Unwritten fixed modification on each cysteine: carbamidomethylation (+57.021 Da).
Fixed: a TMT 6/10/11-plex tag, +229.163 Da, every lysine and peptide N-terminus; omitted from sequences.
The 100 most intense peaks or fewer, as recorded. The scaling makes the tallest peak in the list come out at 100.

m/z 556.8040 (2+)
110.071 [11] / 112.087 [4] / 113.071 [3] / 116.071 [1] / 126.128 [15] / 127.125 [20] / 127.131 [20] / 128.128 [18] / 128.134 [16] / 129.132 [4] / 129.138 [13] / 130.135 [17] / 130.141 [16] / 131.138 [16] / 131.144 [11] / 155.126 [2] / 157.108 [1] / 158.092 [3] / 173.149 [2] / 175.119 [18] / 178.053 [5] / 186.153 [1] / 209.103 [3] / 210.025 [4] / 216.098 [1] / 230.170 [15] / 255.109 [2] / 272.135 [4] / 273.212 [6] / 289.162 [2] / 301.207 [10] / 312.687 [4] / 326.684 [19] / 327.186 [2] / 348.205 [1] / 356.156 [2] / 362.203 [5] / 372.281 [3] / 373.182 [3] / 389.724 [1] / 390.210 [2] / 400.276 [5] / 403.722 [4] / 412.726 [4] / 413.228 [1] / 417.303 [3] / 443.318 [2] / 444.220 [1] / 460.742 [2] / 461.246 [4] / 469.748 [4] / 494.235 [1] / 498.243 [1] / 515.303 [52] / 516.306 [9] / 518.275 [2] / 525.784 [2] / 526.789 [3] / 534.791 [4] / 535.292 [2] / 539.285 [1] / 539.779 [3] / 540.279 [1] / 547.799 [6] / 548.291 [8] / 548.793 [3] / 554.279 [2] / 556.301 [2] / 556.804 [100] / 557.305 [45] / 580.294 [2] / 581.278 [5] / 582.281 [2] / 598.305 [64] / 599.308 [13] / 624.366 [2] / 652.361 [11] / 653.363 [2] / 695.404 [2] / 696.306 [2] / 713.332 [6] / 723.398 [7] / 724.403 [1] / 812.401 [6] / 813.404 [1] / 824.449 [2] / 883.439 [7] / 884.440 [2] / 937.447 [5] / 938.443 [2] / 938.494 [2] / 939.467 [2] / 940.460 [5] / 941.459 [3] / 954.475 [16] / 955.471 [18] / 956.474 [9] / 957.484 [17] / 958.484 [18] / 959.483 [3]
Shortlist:
1. AVDHATNR | 0.99
Error: -0.2 ppm
Intensity explained: 80%
Bonds covered: 7 of 7
Protein: Very long-chain specific acyl-CoA dehydrogenase, mitochondrial (Acadvl, P50544)
Neutral mass: 1111.593 Da
Order not shown by the fragments: none
Ion assignments:
110.07: immonium H
112.09: immonium R-NH3
126.13: tag reporter
127.13: tag reporter
127.13: tag reporter
128.13: tag reporter
128.13: tag reporter
129.13: tag reporter
129.14: tag reporter
130.14: tag reporter
130.14: tag reporter
131.14: tag reporter
131.14: tag reporter
157.11: y1-H2O+
158.09: y1-NH3+
175.12: y1+
209.10: internal HA
216.10: internal TN
230.17: cleaved tag
272.14: y2-NH3+
273.21: a1+
289.16: y2+
301.21: b1+
326.68: b4++
327.19: b4++ 13C
362.20: b5++
372.28: a2+
373.18: y3-NH3+
390.21: y3+
400.28: b2+
403.72: b6-H2O++
412.73: b6++
413.23: b6++ 13C
444.22: y4-NH3+
460.74: b7-H2O++
461.25: y4+
469.75: b7++
515.30: b3+
516.31: b3+ 13C
547.80: parent-H2O++
548.29: parent-NH3++
548.79: parent-NH3++ 13C
556.80: parent++
557.31: parent++ 13C
580.29: y5-H2O+
581.28: y5-NH3+
582.28: y5-NH3+ 13C
598.31: y5+
599.31: y5+ 13C
624.37: a4+
652.36: b4+
653.36: b4+ 13C
695.40: a5+
696.31: y6-NH3+
713.33: y6+
723.40: b5+
724.40: b5+ 13C
812.40: y7+
813.40: y7+ 13C
824.45: b6+
938.49: b7+

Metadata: The sample derives from Mus musculus. Conditions of this sample: strain: C57BL/6N; sex: male and female mixed in TMT set. The sample was digested using trypsin. For these measurements the instrument was Orbitrap Exploris 240 and fragmentation was done by HCD.